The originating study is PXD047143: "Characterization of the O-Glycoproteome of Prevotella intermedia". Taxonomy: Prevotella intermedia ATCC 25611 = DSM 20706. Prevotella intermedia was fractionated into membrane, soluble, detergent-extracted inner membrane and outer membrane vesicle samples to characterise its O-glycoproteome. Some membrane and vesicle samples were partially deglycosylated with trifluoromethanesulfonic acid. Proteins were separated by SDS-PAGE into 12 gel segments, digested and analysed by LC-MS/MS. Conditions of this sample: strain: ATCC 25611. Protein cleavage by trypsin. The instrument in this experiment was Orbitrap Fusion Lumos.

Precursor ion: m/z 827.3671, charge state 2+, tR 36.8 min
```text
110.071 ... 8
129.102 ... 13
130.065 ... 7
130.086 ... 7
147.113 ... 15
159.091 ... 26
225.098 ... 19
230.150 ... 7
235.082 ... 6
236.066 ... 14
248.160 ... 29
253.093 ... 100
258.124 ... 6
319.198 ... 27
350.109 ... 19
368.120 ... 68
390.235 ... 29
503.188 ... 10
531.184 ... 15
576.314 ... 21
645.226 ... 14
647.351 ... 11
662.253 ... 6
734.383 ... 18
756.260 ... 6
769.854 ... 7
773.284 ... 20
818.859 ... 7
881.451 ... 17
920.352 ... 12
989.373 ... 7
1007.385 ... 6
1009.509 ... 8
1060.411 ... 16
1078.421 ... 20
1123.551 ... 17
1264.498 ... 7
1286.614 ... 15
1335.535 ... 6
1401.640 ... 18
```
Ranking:
1. DHDYNQFSAWAATK [99%]
Modified residues: none
Elemental formula: C74H100N20O24
Calculated mass: 1652.7219 Da
Precursor mass error: -1.4 ppm
Share of listed intensity explained: 96%
Bonds covered: 13 of 13
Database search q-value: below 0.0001
Precursor neutral mass: 1652.720 Da
Residues whose order the peaks leave open: none
Fragment assignments:
147.113 y1+
248.160 y2+
319.198 y3+
390.235 y4+
576.314 y5+
647.351 y6+
734.383 y7+
881.451 y8+
1009.509 y9+
1123.551 y10+
1286.614 y11+
1401.640 y12+
769.854 y13++
253.093 b2+
368.120 b3+
531.184 b4+
645.226 b5+
773.284 b6+
920.352 b7+
1007.385 b8+
1078.421 b9+
1264.498 b10+
1335.535 b11+
129.102 y1-H2O+
130.086 y1-NH3+
230.150 y2-H2O+
235.082 b2-H2O+
350.109 b3-H2O+
756.260 b6-NH3+
989.373 b8-H2O+
1060.411 b9-H2O+
225.098 a2+
503.188 a4+
818.859 precursor-NH3++
258.124 int. AW
110.071 imm(H)
159.091 imm(W)